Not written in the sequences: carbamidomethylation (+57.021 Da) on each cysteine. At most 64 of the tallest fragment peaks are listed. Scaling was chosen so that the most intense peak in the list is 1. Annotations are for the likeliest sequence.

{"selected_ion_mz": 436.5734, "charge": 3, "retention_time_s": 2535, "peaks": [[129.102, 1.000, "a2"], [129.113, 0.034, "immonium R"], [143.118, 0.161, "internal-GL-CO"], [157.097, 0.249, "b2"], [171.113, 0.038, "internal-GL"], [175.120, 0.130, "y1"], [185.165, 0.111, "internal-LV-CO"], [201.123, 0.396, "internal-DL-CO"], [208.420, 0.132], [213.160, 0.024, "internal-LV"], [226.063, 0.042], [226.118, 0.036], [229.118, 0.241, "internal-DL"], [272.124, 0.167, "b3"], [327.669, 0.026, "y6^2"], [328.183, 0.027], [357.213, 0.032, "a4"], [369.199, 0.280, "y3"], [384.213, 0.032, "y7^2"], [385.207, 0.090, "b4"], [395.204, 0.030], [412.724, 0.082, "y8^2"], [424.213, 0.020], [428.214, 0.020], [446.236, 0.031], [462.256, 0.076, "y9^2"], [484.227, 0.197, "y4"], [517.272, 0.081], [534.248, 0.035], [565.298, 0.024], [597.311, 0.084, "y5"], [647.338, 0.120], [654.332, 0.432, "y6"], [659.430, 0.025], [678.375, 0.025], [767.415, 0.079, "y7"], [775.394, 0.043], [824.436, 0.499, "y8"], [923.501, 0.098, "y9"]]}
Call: GVDLVGLGLDGHR, 99%
Molecular formula: C56H94N18O18 | Calculated monoisotopic mass: 1306.6993 Da | Bond coverage: 10 of 12 | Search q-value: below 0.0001 | From protein: Metal ABC transporter ATPase (RAM_44630, A0A9R0P6T8) | Organism: Amycolatopsis mediterranei | Order not shown by the fragments: G1-V2, G11-H12

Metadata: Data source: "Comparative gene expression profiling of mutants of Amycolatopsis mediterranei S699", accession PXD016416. Sampled organism(s): Amycolatopsis mediterranei S699. Conditions of this sample: material: cells. The digestion used trypsin. Instrument for these spectra: Q Exactive.